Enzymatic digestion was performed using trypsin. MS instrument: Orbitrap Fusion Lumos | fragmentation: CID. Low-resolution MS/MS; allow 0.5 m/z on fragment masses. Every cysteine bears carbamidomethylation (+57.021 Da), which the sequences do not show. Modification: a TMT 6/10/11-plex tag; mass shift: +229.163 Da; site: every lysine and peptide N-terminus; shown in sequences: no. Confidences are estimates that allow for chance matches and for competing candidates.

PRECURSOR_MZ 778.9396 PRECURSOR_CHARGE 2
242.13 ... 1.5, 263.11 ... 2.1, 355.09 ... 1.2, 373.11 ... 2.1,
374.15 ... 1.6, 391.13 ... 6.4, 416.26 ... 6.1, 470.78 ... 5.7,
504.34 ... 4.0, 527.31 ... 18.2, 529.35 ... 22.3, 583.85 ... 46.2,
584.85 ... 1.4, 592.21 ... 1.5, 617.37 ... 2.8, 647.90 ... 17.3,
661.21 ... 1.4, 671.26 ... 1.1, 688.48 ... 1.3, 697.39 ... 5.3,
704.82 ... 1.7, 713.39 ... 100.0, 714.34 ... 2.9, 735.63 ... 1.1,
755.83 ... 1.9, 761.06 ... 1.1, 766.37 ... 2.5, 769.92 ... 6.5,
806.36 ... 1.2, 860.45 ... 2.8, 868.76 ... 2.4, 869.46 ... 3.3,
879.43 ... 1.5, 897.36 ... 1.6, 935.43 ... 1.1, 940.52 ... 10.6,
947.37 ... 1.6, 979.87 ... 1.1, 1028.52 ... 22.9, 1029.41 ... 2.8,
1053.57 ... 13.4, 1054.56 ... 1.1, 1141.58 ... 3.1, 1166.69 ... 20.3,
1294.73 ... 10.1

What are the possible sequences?
WLPAGDALLQMI
Certainty: 99%

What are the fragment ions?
[(1028.52, "y10"), (529.35, "b2"), (1166.69, "b9"), (1053.57, "b8"), (940.52, "b7"), (1294.73, "b10"), (769.92, "precursor-H2O++"), (391.13, "y3"), (416.26, "b1"), (697.39, "b4"), (504.34, "y4"), (869.46, "b6"), (1141.58, "y11"), (860.45, "y8"), (1029.41, "y10 iso1"), (617.37, "y5"), (263.11, "y2"), (373.11, "y3-H2O"), (1054.56, "b8 iso1")]

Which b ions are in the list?
b1, b2, b4, b6, b7, b8, b9 and b10.

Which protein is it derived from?
Elongation factor 2 (EEF2, P13639), residues 343 to 354.

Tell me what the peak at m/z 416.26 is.
At m/z 416.26 the ion is b1, which denotes the first residue (W), charge 1+.

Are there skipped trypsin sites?
Count: 0.